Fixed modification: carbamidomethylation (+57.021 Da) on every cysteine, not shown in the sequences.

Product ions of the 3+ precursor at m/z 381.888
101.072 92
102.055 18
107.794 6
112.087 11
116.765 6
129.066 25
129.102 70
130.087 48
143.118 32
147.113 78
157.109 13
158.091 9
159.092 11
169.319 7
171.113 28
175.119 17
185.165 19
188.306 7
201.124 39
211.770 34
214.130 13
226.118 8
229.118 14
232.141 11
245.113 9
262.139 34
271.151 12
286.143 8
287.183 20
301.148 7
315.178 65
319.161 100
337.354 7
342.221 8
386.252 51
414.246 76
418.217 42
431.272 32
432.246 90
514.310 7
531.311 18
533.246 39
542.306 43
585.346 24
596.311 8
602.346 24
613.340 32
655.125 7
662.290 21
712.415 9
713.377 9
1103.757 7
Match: RGTVQAVLGDK, very strong, 99%
Explained intensity: 73% | Backbone bonds with an ion: 9 of 10 | Protein's organism: Cupriavidus necator
Annotated peaks:
147.113 y1
262.139 y2
319.161 y3
432.246 y4
531.311 y5
602.346 y6
214.130 b2
315.178 b3
158.091 b3++
414.246 b4
542.306 b5
613.340 b6
712.415 b7
129.102 y1-H2O
130.087 y1-NH3
245.113 y2-NH3
301.148 y3-H2O
713.377 y7-NH3
596.311 b6-NH3
287.183 a3
386.252 a4
514.310 a5
585.346 a6
143.118 internal-AV-CO
171.113 internal-AV
201.124 internal-TV
101.072 imm(Q)
112.087 imm(R-NH3)

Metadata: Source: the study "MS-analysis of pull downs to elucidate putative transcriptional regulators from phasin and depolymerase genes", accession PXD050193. The sample was taken from Cupriavidus necator H16. Peptides were generated by digestion with trypsin. Which instrument? Q Exactive HF. The software merged each recognised isotope cluster into one peak at charge 1.